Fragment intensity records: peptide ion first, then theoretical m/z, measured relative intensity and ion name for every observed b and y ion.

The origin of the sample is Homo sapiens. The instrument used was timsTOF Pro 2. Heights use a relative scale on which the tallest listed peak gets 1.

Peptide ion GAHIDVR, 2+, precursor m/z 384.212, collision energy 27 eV
<pre>
- 266.125, 0.143 = b3
- 274.187, 0.171 = y2
- 389.214, 0.614 = y3
- 494.236, 0.600 = b5
- 502.298, 1.000 = y4
- 639.357, 0.357 = y5
</pre>

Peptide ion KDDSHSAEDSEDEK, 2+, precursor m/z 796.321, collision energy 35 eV
<pre>
- 276.155, 0.760 = y2
- 391.182, 0.440 = y3
- 446.188, 0.920 = b4
- 520.225, 0.200 = y4
- 583.247, 0.220 = b5
- 607.257, 0.280 = y5
- 670.279, 0.400 = b6
- 741.316, 0.220 = b7
- 922.364, 0.760 = y8
- 985.386, 1.000 = b9
</pre>

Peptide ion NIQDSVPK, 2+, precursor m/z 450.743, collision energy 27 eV
<pre>
- 228.134, 0.354 = b2
- 244.166, 0.415 = y2
- 343.234, 0.208 = y3
- 430.266, 0.300 = y4
- 545.293, 0.377 = y5
- 657.320, 0.377 = b6
- 673.352, 1.000 = y6
- 786.436, 0.077 = y7
</pre>

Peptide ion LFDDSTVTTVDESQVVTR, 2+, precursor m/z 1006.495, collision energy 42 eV
<pre>
- 375.235, 0.381 = y3
- 474.303, 0.443 = y4
- 491.214, 0.309 = b4
- 578.246, 0.505 = b5
- 602.362, 0.103 = y5
- 679.293, 0.113 = b6
- 689.394, 0.124 = y6
- 778.362, 0.237 = b7
- 818.437, 0.701 = y7
- 879.409, 0.299 = b8
- 933.464, 1.000 = y8
- 1032.532, 0.227 = y9
- 1079.526, 0.206 = b10
- 1133.580, 0.258 = y10
- 1234.627, 0.124 = y11
- 1333.696, 0.217 = y12
</pre>